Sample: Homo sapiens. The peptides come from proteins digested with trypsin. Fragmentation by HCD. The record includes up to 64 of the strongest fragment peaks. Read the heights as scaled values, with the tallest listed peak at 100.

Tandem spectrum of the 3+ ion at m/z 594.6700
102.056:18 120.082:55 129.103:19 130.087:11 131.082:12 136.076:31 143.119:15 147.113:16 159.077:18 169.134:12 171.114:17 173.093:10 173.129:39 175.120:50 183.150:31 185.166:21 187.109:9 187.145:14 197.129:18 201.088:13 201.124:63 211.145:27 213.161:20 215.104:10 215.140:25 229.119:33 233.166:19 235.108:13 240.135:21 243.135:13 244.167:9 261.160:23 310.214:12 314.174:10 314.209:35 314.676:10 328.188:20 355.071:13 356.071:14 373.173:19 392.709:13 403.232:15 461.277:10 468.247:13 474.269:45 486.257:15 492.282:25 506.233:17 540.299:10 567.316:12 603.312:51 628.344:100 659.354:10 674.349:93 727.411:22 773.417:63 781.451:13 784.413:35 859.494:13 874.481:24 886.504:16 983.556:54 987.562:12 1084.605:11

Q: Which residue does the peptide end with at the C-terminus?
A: The residue is arginine (R).

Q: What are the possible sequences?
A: {"GTVDIVLTPLVAEALDR": "99%"}

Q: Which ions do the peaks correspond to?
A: 674.35 -> y6, 773.42 -> y7, 983.56 -> y9, 603.31 -> y5, 175.12 -> y1, 474.27 -> y4, 314.21 -> internal VLT, 492.28 -> y9^2, 240.14 -> b3-18, 328.19 -> internal VDI, 373.17 -> b4, 159.08 -> b2, 102.06 -> imm. E, 886.50 -> y8, 403.23 -> y3, 486.26 -> b5, 781.45 -> b8-18, 468.25 -> b5-18, 131.08 -> a2, 310.21 -> internal PLV, 567.32 -> b6-18, 1084.61 -> y10, 314.17 -> internal EAL

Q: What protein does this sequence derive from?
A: Bridge-like lipid transfer protein family member 1 (BLTP1, Q2LD37), residues 1623 to 1639.